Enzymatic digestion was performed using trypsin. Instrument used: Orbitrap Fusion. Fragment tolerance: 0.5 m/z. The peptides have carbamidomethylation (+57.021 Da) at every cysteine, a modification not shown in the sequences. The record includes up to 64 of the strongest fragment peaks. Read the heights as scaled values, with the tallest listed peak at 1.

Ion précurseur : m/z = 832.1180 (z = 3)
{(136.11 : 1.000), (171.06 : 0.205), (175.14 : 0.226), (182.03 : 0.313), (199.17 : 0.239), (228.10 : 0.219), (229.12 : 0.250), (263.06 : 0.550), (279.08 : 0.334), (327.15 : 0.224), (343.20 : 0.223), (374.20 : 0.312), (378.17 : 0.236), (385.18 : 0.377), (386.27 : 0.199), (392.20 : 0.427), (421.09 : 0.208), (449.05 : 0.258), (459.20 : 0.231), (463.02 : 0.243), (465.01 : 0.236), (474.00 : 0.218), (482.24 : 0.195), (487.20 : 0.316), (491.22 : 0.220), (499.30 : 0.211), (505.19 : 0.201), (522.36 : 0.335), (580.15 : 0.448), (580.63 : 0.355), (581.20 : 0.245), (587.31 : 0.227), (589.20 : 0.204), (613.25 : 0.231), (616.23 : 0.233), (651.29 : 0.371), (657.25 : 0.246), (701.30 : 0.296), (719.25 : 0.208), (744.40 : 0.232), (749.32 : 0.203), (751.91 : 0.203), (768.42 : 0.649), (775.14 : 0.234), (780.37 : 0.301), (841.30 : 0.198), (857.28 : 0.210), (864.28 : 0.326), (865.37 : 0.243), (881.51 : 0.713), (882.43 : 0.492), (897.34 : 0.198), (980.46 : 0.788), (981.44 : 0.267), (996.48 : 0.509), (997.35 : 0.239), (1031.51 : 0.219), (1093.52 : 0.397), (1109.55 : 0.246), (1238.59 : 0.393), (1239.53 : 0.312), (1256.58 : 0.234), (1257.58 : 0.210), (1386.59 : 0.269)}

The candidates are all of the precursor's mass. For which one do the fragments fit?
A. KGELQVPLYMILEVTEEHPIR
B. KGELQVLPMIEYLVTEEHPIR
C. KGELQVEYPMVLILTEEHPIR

Select B (KGELQVLPMIEYLVTEEHPIR). b and y ion matches: 12 for A, 18 for B and 8 for C.

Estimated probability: 0.99
Annotated peaks: 136.11 imm Y, 980.46 y8, 881.51 y7, 768.42 b7, 996.48 b9, 882.43 y7 13C, 1093.52 y9, 1238.59 b11, 385.18 y3, 651.29 y5, 522.36 y4, 279.08 b5^2, 864.28 y14^2, 1239.53 b11 13C, 780.37 y6, 701.30 b12^2, 981.44 y8 13C, 1109.55 b10, 997.35 b9 13C, 1256.58 y10, 175.14 y1, 1257.58 y10 13C, 505.19 y4-NH3